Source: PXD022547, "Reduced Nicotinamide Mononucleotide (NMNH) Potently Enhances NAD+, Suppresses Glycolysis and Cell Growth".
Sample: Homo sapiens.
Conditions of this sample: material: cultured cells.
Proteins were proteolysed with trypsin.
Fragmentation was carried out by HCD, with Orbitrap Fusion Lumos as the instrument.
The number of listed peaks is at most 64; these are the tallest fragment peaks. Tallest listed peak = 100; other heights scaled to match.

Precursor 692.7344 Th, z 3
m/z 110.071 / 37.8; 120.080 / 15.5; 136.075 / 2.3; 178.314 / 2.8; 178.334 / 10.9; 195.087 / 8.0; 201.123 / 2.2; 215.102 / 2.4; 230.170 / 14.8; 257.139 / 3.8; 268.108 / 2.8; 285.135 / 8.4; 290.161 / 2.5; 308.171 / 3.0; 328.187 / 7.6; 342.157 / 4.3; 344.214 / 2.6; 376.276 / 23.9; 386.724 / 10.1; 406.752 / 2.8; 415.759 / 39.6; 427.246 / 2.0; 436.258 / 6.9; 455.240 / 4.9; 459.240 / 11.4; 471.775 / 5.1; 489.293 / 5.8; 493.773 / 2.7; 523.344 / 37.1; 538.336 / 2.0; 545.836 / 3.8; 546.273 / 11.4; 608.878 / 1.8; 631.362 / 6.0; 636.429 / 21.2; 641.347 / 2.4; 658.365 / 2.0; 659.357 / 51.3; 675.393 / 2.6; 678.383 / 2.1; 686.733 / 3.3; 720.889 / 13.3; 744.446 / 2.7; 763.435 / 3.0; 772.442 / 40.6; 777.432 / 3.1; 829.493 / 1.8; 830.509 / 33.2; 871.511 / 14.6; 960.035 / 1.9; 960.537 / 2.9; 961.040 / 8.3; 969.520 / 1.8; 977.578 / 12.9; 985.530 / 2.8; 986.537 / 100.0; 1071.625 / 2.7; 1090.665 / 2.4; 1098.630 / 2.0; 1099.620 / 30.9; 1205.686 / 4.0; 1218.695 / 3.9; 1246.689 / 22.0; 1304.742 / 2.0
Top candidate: (+229.16)-NDSIIVDIFHGLFK(+229.16)
Estimated confidence: very high
Other possibilities: nothing close
Modifications: a TMT 6/10/11-plex tag on the N-terminus and a TMT 6/10/11-plex tag on K14
Formula: C92[13C]8H156N20[15N]2O25
Calculated monoisotopic mass: 2075.1821 Da
Mass error: -0.4 ppm
Bonds covered: 12 of 13
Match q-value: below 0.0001
Source protein: Ubiquitin carboxyl-terminal hydrolase 15 (USP15, Q9Y4E8)
Residues: 430-443
Protein's organism: Homo sapiens
Precursor neutral mass: 2075.181 Da
Residues the ladder does not order: H10-G11
Peak assignments: 376.276 [y1] | 523.344 [y2] | 636.429 [y3] | 830.509 [y5] | 415.759 [y5++] | 977.578 [y6] | 489.293 [y6++] | 1090.665 [y7] | 545.836 [y7++] | 1205.686 [y8] | 344.214 [b1] | 459.240 [b2] | 546.273 [b3] | 659.357 [b4] | 772.442 [b5] | 871.511 [b6] | 986.537 [b7] | 1099.620 [b8] | 1246.689 [b9] | 720.889 [b11++] | 777.432 [b12++] | 641.347 [b4-H2O] | 969.520 [b7-NH3] | 631.362 [a4] | 744.446 [a5] | 1071.625 [a8] | 1218.695 [a9] | 686.733 [precursor-H2O+++] | 195.087 [internal-HG] | 201.123 [internal-SI] | 215.102 [internal-VD] | 257.139 [internal-FH-CO] | 285.135 [internal-FH] | 308.171 [internal-HGL] | 328.187 [internal-IVD] | 342.157 [internal-FHG] | 455.240 [internal-IFHG] | 110.071 [imm. H] | 120.080 [imm. F] | 230.170 [whole tag]